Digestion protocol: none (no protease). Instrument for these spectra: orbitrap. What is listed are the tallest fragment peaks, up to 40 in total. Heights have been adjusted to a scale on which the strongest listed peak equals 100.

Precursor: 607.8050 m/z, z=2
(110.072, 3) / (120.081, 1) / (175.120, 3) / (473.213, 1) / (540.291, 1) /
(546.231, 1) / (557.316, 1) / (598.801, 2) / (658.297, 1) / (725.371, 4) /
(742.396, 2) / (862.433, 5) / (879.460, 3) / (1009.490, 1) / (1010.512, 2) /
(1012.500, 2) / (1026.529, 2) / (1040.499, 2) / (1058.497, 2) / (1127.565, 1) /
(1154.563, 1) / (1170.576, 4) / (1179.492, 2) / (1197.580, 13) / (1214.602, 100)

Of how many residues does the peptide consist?
Length: 10 residues.

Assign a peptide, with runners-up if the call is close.
* STFHGQPRER [0.99]

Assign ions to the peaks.
175.120 y1
557.316 y4
742.396 y6
879.460 y7
1026.529 y8
1127.565 y9
473.213 b4
658.297 b6
1040.499 b9
540.291 y4-NH3
725.371 y6-NH3
862.433 y7-NH3
1009.490 y8-NH3
1012.500 a9
598.801 parent-H2O^2+
1214.602 parent
110.072 imm(H)
120.081 imm(F)

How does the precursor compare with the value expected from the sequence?
The calculated m/z equals 607.8049; accordingly, the error equals +0.2 ppm.

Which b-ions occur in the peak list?
b4, b6 and b9.